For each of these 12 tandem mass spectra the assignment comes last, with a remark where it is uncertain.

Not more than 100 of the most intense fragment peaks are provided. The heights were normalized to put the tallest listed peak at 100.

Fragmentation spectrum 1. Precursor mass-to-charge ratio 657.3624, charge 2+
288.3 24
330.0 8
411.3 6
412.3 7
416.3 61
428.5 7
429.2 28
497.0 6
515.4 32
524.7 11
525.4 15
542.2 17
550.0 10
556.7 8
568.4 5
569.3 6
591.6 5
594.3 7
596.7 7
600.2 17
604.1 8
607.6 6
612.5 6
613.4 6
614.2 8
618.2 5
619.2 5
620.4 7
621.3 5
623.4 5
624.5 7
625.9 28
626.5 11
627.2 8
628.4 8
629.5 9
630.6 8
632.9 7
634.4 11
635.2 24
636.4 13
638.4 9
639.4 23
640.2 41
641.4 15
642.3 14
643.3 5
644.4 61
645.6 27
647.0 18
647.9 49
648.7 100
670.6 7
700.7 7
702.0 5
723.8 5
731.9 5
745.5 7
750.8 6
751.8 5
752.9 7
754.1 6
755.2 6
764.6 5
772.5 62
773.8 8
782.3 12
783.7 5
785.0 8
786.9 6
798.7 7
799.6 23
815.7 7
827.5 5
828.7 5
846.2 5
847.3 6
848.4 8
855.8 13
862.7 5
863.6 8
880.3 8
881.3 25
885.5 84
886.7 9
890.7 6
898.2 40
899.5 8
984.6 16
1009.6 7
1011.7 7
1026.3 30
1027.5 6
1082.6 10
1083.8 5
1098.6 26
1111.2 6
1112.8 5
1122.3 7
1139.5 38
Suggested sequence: (+57.02)-GTNVLQEVQLR
Confidence: 70%
Runners-up: something else (30%)
Peak annotations:
648.7,p-H2O 2+
885.5,y7
772.5,y6
644.4,y5
416.3,y3
898.2,b8
1139.5,b10
515.4,y4
1026.3,b9
429.2,b4
645.6,y5 M+1
1098.6,y9
881.3,b8-NH3
288.3,y2
799.6,b7
542.2,b5
984.6,y8
525.4,b5-NH3
782.3,b7-NH3
550.0,y9 2+
886.7,y7 M+1
330.0,b3
412.3,b4-NH3
1009.6,b9-NH3
1027.5,b9 M+1
411.3,b4-H2O

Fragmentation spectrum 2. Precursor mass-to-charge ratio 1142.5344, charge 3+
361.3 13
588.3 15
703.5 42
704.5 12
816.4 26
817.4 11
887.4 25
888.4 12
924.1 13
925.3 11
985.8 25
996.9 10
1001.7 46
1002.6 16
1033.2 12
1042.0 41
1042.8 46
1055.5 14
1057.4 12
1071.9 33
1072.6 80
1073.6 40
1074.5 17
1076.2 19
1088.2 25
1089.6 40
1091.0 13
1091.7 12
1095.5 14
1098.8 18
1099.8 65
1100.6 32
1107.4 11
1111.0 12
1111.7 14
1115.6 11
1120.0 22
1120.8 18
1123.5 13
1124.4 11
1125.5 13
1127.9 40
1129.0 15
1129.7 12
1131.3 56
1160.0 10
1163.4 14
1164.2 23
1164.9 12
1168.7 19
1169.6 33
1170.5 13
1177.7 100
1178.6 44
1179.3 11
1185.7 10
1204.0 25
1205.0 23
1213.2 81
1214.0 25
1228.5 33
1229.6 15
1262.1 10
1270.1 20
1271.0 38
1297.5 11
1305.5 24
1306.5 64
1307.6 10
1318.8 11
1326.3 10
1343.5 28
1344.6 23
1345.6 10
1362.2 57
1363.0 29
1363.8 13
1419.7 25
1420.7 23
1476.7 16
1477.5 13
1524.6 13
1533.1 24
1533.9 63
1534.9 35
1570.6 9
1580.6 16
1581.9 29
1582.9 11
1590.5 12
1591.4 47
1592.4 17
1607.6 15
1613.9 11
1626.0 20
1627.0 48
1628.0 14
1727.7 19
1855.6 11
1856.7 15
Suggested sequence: (+57.02)-VGPDTERIYDDDFFQNLDGVANALDNIDAR
Confidence: 40%
Runners-up: something else (60%)
Peak annotations:
1177.7,b20 2+
1213.2,b21 2+
1072.6,y10
1099.8,b18 2+
1362.2,b24 2+
1001.7,y9
703.5,y6
1042.0,b17 2+
1073.6,y10 M+1
1127.9,b19 2+
1071.9,y28 3+
1228.5,y12
1169.6,y21 2+
1581.9,b28-H2O 2+
1343.5,y13
816.4,y7
985.8,b16 2+
1419.7,b25 2+
887.4,y8
1344.6,y13 M+1
1270.1,b22 2+
1727.7,b14
1168.7,b20-H2O 2+
1002.6,y9 M+1
1580.6,b13
1476.7,b26 2+
1229.6,y12 M+1
588.3,y5
1055.5,y10-NH3
361.3,y3
888.4,y8 M+1
704.5,y6 M+1
1318.8,b11
817.4,y7 M+1
1185.7,b10-H2O
996.9,y18 2+

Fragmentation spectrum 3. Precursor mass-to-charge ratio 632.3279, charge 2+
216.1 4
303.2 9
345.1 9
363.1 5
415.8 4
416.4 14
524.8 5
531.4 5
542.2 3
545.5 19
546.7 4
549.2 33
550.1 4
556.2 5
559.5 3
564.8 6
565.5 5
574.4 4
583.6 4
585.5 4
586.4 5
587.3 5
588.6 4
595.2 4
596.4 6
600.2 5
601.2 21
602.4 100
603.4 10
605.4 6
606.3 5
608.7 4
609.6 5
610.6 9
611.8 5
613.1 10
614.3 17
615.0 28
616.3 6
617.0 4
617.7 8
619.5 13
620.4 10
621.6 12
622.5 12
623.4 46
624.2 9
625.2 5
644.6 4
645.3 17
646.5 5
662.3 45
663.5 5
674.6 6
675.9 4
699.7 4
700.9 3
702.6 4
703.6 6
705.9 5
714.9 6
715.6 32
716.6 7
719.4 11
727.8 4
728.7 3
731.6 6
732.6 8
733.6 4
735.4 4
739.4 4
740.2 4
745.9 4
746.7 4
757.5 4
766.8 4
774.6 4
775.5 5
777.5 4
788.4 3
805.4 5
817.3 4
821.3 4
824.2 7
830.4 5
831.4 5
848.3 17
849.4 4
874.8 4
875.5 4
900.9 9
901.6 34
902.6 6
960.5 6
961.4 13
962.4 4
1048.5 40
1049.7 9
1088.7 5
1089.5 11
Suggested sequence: (+57.02)-ASFWLGELQR
Confidence: 70%
Runners-up: something else (30%)
Peak annotations:
602.4,y5
623.4,p-H2O 2+
662.3,b5
1048.5,y8
901.6,y7
549.2,b4
715.6,y6
545.5,y4
848.3,b7
416.4,y3
961.4,b8
719.4,b6
1089.5,b9
603.4,y5 M+1
345.1,b3-H2O
624.2,p-NH3 2+
303.2,y2
1049.7,y8 M+1
716.6,y6 M+1
902.6,y7 M+1
663.5,b5 M+1
830.4,b7-H2O
363.1,b3
849.4,b7 M+1
550.1,b4 M+1
216.1,b2
962.4,b8 M+1

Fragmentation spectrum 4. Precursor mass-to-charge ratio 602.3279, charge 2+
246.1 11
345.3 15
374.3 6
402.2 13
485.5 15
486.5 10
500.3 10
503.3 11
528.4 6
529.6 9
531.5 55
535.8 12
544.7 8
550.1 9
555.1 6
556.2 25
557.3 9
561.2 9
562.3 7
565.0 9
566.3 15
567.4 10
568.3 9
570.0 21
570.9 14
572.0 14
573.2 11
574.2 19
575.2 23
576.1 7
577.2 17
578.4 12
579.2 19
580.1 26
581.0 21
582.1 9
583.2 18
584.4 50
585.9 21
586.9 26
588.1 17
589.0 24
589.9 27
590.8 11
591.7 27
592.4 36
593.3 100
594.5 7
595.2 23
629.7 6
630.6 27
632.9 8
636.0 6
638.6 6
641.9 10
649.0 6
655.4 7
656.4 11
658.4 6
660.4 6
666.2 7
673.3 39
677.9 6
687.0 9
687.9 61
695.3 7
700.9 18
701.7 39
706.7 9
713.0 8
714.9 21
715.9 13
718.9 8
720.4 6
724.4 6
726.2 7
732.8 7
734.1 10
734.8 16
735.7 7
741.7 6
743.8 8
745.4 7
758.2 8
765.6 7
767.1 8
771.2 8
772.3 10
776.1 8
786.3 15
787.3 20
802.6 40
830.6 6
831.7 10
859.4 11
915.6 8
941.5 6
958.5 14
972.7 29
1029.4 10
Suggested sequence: (+57.02)-SSGLTAVWVAR
Confidence: 65%
Runners-up: something else (35%)
Peak annotations:
593.3,p-H2O 2+
531.5,y4
802.6,y7
673.3,b7
701.7,y6
972.7,y9
630.6,y5
345.3,y3
402.2,b4 or y7 2+
503.3,b5
246.1,y2
915.6,y8
655.4,b7-H2O
374.3,a4

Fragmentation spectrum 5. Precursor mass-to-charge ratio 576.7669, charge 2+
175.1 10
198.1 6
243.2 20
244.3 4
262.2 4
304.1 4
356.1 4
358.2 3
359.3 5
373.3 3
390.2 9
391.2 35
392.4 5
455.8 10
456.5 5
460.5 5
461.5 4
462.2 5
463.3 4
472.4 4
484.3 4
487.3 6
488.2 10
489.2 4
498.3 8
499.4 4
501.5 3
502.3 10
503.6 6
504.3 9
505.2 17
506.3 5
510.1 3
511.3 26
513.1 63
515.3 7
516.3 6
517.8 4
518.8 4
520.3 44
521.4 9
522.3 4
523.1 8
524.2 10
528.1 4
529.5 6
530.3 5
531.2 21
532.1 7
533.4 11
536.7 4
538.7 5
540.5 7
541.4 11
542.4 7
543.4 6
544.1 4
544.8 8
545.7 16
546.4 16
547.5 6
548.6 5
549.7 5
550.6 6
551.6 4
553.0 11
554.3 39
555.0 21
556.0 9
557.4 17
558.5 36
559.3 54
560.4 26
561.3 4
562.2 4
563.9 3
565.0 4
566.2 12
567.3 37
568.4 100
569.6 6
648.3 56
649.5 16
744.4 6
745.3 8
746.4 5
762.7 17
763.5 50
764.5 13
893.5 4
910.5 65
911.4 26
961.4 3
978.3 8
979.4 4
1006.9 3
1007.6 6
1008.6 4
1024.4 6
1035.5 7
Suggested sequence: (+57.02)-ANFDKESER
Confidence: 85%
Runners-up: something else (15%)
Explained intensity: 42%
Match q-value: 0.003
Peak annotations:
910.5,y7
513.1,y8 2+
648.3,y5
763.5,y6
520.3,y4
567.3,p-H2O 2+
391.2,y3
911.4,y7 M+1
243.2,b2
505.2,b4
649.5,y5 M+1
764.5,y6 M+1
502.3,y4-H2O
488.2,b4-NH3
175.1,y1
455.8,y7 2+
390.2,b3
521.4,y4 M+1
487.3,b4-H2O
1024.4,y8
744.4,b6-H2O
392.4,y3 M+1
506.3,b4 M+1
489.2,b4-NH3 M+1
893.5,y7-NH3
961.4,b8-NH3

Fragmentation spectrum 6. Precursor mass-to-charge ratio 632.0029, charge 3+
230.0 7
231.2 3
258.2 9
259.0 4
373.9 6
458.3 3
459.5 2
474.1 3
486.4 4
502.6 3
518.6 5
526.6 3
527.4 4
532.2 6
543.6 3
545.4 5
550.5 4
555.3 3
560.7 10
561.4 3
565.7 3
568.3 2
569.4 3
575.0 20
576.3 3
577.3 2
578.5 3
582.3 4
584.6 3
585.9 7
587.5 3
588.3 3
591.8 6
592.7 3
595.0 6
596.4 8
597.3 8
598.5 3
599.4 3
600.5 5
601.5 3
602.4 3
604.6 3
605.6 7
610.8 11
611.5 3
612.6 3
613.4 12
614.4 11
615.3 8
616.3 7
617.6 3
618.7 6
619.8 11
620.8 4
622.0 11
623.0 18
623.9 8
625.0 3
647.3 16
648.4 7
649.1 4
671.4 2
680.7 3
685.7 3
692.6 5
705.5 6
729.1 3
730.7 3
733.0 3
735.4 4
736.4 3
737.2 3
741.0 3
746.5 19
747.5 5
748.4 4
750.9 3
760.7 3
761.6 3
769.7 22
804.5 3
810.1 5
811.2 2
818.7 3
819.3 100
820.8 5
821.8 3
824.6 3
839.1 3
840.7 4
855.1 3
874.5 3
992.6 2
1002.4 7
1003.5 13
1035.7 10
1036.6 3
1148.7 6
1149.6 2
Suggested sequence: (+57.02)-SLVEIIEHGLVDEQQK
Confidence: 65%
Runners-up: something else (35%)
Peak annotations:
819.3,y14 2+
769.7,y13 2+
575.0,b10 2+
746.5,y6 or b13 2+
647.3,y5
1035.7,b9
258.2,b2
1148.7,b10
486.4,b4
1036.6,b9 M+1
599.4,b5
1149.6,b10 M+1

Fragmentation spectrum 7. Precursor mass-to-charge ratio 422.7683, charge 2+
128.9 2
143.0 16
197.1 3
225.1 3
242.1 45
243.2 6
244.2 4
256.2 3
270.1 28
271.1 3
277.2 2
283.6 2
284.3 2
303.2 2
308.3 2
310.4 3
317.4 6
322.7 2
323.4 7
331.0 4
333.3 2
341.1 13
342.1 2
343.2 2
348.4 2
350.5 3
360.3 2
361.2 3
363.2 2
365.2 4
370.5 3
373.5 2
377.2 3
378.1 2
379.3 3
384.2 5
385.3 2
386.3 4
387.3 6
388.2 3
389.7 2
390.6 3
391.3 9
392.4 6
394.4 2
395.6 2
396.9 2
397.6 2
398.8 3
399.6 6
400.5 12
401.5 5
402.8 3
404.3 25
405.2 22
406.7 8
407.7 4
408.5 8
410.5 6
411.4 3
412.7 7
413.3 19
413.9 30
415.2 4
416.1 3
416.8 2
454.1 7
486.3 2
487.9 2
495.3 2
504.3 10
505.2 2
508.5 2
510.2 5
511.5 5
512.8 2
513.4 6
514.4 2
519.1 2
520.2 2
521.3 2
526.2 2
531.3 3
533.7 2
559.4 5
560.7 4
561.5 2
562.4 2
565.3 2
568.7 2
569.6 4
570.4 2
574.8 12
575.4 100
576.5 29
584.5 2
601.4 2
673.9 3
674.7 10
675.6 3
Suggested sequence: (+57.02)-IVALFPK
Confidence: 85%
Runners-up: something else (15%)
Explained intensity: 45%
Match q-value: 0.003
Peak annotations:
575.4,y5
242.1,a2
413.9,p-H2O 2+
576.5,y5 M+1
270.1,b2
143.0,a1
341.1,b3
504.3,y4
674.7,y6
391.3,y3
675.6,y6 M+1
505.2,y4 M+1

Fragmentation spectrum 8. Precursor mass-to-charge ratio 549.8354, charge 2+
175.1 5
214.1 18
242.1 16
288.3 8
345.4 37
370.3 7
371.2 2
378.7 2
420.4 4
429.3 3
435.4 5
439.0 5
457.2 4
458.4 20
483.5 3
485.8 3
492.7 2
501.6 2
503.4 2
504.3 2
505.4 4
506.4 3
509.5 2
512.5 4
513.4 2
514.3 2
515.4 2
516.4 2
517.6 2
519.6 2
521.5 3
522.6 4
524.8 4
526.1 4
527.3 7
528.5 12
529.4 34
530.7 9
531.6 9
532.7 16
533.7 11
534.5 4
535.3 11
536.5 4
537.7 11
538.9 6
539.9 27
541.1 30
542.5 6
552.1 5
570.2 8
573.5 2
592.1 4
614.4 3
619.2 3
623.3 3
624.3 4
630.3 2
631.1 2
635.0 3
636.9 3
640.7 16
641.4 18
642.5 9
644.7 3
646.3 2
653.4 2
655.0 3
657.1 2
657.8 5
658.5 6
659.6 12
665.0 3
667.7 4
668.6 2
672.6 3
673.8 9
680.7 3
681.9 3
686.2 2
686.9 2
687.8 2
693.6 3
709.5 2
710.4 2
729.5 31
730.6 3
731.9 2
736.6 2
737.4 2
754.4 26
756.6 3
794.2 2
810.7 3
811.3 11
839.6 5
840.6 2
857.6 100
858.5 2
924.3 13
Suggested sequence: (+57.02)-ALQSLALGLR
Confidence: 70%
Runners-up: something else (30%)
Peak annotations:
857.6,y8
345.4,y3
529.4,y5
729.5,y7
541.1,p-H2O 2+
754.4,b7
458.4,y4
641.4,b6
214.1,a2
242.1,b2
811.3,b8
288.3,y2
370.3,b3
175.1,y1
839.6,y8-H2O
457.2,b4
623.3,b6-H2O
730.6,y7 M+1
858.5,y8 M+1
371.2,b3 M+1

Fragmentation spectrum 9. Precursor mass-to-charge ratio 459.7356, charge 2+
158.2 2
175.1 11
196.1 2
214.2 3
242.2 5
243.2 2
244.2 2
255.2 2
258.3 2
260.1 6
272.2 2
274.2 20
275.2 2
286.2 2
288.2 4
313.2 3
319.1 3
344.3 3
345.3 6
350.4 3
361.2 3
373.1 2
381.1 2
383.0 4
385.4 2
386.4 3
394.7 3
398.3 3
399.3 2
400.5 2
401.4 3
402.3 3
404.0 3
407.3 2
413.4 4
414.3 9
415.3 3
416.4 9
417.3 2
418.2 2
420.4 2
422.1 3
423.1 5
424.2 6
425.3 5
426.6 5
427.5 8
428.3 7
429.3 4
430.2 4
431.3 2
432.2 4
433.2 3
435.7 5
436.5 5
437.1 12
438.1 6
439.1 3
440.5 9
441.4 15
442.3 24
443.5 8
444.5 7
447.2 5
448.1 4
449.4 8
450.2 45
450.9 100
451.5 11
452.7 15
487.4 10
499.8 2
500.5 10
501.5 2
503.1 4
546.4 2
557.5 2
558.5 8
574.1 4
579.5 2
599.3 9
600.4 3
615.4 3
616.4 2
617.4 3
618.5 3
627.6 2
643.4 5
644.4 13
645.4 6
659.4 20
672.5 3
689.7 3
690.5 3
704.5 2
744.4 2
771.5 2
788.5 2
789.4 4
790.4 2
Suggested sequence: (+57.02)-SDTAAAAVR
Confidence: 70%
Runners-up: something else (30%)
Peak annotations:
450.9,p-H2O 2+
274.2,y2
659.4,y7
175.1,y1
487.4,y5
416.4,y4
414.3,b4-H2O
558.5,y6
345.3,y3
260.1,b2
242.2,b2-H2O
432.2,b4
415.3,b4-H2O M+1
361.2,b3
417.3,y4 M+1

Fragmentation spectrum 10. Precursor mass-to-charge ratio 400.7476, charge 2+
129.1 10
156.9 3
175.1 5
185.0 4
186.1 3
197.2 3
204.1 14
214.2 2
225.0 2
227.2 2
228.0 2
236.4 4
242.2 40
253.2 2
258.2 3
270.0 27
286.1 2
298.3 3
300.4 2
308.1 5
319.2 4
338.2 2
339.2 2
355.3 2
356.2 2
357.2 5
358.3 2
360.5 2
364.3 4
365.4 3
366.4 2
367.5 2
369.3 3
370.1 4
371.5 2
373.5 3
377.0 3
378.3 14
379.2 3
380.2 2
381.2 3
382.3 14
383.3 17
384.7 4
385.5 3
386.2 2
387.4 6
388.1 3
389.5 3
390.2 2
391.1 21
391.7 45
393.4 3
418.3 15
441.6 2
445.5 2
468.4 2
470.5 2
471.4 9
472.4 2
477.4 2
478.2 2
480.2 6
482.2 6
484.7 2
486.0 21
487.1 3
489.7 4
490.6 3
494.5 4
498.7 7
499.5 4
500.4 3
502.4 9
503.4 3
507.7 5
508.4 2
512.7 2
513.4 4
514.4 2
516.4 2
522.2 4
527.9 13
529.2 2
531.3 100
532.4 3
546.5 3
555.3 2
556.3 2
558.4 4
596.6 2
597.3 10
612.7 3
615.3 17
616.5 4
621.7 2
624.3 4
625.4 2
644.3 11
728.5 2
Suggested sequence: (+57.02)-VLLVDGK
Confidence: 85%
Runners-up: something else (15%)
Explained intensity: 46%
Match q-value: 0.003
Peak annotations:
531.3,y5
391.7,p-H2O 2+
242.2,a2
270.0,b2
383.3,b3
418.3,y4
204.1,y2
644.3,y6
129.1,a1 or y1-H2O
597.3,b5
319.2,y3
532.4,y5 M+1
355.3,a3

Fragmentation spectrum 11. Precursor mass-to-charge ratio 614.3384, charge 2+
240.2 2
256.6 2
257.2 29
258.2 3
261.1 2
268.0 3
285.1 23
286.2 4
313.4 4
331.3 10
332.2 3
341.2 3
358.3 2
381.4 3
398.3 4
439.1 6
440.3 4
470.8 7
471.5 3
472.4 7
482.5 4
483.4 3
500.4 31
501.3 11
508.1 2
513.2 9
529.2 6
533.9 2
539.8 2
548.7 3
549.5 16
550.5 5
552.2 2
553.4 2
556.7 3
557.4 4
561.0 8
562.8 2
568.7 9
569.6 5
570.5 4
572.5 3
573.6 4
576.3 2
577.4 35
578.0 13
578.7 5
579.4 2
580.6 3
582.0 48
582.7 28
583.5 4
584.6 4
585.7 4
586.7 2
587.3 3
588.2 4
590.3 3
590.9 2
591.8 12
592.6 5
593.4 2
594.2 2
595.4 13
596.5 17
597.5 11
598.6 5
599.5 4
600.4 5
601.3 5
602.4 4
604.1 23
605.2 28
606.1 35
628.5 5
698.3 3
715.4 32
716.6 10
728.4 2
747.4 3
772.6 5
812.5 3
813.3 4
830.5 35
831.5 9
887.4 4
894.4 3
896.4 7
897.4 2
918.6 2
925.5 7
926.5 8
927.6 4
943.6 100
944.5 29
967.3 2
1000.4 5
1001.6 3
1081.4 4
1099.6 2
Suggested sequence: (+57.02)-NILDSKPAANK
Confidence: 60%
Runners-up: something else (40%)
Peak annotations:
943.6,y9
830.5,y8
715.4,y7
500.4,y5
944.5,y9 M+1
257.2,a2
605.2,p-H2O 2+
285.1,b2
501.3,y5 M+1
716.6,y7 M+1
513.2,b4
831.5,y8 M+1
896.4,b8
925.5,y9-H2O
628.5,y6
600.4,b5
398.3,b3
1081.4,b10
812.5,y8-H2O
381.4,b3-NH3
728.4,b6
261.1,y2
897.4,b8 M+1

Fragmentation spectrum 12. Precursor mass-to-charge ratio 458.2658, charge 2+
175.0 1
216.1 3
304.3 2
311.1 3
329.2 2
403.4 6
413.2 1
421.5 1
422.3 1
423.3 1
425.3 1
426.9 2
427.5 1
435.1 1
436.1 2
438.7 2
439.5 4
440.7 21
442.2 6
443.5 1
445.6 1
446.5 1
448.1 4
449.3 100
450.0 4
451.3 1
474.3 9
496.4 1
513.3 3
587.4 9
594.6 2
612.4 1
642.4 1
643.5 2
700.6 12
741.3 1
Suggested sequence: (+57.02)-GTLLAVER
Confidence: 70%
Runners-up: something else (30%)
Peak annotations:
449.3,p-H2O 2+
700.6,y6
587.4,y5
474.3,y4
403.4,y3
442.2,b4
311.1,b3-H2O
216.1,b2
513.3,b5
304.3,y2

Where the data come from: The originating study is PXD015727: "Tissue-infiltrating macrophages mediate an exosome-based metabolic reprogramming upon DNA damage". The sample originates from Mus musculus. Cleaved with trypsin. For these measurements the instrument was LTQ Orbitrap. Low-resolution MS/MS; allow 0.5 m/z on fragment masses.